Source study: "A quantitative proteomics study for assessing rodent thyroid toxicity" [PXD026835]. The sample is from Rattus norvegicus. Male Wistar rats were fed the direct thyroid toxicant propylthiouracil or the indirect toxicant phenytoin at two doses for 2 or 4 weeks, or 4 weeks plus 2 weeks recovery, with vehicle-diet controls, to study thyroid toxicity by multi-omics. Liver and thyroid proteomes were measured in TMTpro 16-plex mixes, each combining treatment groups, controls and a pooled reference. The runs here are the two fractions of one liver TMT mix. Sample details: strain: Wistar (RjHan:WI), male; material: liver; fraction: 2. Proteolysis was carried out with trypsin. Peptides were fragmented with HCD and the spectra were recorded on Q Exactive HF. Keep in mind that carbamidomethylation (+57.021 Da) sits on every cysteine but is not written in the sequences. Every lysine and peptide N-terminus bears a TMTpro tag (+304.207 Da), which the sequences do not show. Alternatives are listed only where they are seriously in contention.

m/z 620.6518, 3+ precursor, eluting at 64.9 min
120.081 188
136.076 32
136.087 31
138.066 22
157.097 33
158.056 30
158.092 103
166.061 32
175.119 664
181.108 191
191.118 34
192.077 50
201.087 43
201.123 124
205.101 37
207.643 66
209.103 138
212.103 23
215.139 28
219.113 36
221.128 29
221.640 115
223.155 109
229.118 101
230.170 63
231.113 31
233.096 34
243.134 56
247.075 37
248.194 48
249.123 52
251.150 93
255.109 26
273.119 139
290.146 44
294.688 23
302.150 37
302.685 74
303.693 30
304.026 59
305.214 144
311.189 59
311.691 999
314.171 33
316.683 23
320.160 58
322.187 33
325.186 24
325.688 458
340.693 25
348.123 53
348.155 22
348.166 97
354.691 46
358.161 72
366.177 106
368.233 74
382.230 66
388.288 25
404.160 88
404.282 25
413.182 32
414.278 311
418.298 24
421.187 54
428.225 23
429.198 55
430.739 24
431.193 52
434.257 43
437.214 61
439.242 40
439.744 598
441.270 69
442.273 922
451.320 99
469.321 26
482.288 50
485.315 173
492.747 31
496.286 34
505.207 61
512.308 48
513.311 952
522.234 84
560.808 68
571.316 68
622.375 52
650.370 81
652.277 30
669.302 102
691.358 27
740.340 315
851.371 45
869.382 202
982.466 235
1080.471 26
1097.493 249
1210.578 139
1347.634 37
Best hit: HAHLDIEAFTMDR - 99%
Modifications: only the fixed ones | Calculated mass: 1858.9321 Da | Share of listed intensity explained: 76% | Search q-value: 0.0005 | Organism: Rattus norvegicus
Peak identities: y1 (175.119) | y2 (290.146) | y3 (421.187) | y4 (522.234) | y5 (669.302) | y6 (740.340) | y7 (869.382) | y8 (982.466) | y9 (1097.493) | y10 (1210.578) | y11 (1347.634) | b1 (442.273) | b1 2+ (221.640) | b2 (513.311) | b3 (650.370) | b3 2+ (325.688) | b4 2+ (382.230) | b5 2+ (439.744) | b6 2+ (496.286) | b7 2+ (560.808) | y1-NH3 (158.092) | y2-NH3 (273.119) | y3-NH3 (404.160) | y4-NH3 (505.207) | y5-NH3 (652.277) | y7-H2O (851.371) | y9-NH3 (1080.471) | b3-H2O 2+ (316.683) | b5-H2O 2+ (430.739) | a1 (414.278) | a2 (485.315) | a3 (622.375) | int(AH-CO) (181.108) | int(AF-CO) (191.118) | int(EA) (201.087) | int(LD-CO) (201.123) | int(TM-CO) (205.101) | int(AH) (209.103) | int(IE-CO) (215.139) | int(AF) (219.113) | int(FT-CO) (221.128) | int(HL-CO) (223.155) | int(LD) (229.118) | int(FT-H2O) (231.113) | int(TM) (233.096) | int(IE) (243.134) | int(MD) (247.075) | int(FT) (249.123) | int(HL) (251.150) | int(AFT-H2O) (302.150) | int(IEA) (314.171) | int(AFT) (320.160) | int(AHL) (322.187) | int(TMD) (348.123) | int(EAF) (348.155) | int(DIE) (358.161) | int(HLD) (366.177) | int(DIEA) (429.198) | int(AHLD) (437.214) | imm. F (120.081) | cleaved tag (305.214)